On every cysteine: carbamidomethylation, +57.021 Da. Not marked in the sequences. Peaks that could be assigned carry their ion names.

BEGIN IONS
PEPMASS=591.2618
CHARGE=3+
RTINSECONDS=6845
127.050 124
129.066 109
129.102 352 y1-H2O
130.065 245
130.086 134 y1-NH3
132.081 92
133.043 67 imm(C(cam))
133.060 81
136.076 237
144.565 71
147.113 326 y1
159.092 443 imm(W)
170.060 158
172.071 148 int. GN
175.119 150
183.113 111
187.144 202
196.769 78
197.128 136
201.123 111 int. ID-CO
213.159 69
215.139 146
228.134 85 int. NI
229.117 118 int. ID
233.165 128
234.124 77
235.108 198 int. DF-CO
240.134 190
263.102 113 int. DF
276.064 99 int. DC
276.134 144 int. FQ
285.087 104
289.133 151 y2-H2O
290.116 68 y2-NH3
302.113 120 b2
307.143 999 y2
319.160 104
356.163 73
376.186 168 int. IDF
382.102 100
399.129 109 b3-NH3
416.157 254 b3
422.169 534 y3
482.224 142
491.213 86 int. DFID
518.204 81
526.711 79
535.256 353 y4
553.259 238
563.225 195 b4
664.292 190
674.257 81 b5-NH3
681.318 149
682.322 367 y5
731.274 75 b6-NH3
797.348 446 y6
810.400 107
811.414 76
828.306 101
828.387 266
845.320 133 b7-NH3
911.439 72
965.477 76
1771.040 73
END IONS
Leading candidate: WDNFQGNIDFIDCK
ID confidence: 99%
Modified residues: only the fixed ones | Calculated mass: 1770.7672 Da | Error: -2.0 ppm | Matched intensity: 59% | Bond coverage: 9 of 13 | Observed mass: 1770.764 Da | Residues the ladder does not order: W1-D2, Q5-I8

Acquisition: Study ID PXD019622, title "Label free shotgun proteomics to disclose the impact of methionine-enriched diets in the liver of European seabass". The sample was taken from Dicentrarchus labrax. Sample details: material: liver; time: 85 days of feeding. enzyme=trypsin. Measurements were performed with Q Exactive as the instrument.